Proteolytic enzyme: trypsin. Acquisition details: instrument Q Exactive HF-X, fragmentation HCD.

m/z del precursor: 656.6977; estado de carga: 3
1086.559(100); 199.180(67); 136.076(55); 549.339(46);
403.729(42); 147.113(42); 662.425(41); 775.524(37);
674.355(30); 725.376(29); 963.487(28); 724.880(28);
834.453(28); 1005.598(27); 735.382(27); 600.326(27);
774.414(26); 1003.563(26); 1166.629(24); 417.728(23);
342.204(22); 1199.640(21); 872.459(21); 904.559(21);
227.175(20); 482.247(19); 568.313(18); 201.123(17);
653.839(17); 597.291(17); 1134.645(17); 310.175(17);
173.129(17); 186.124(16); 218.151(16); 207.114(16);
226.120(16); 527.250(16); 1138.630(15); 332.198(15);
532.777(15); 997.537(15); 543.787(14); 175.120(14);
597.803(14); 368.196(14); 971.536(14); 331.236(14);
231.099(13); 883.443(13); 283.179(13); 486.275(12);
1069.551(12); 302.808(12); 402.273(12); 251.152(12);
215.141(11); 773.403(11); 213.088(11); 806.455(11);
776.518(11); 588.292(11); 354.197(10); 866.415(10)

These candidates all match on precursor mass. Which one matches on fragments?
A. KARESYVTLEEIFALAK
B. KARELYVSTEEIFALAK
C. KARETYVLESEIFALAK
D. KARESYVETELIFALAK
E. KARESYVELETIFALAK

KARESYVETELIFALAK, option D.

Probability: 99%
Fragment annotation: y1 = 147.113, y2 = 218.151, y3 = 331.236, y4 = 402.273, y5 = 549.339, y6 = 662.425, y8 = 904.559, y9 = 1005.598, y10 = 1134.645, b6 = 735.382, b6^2 = 368.196, b7 = 834.453, b7^2 = 417.728, b8 = 963.487, b8^2 = 482.247, b9^2 = 532.777, b10^2 = 597.291, b11^2 = 653.839, y2-NH3 = 201.123, b10-H2O^2 = 588.292, a7 = 806.455, int(IFA) = 332.198, Y immonium = 136.076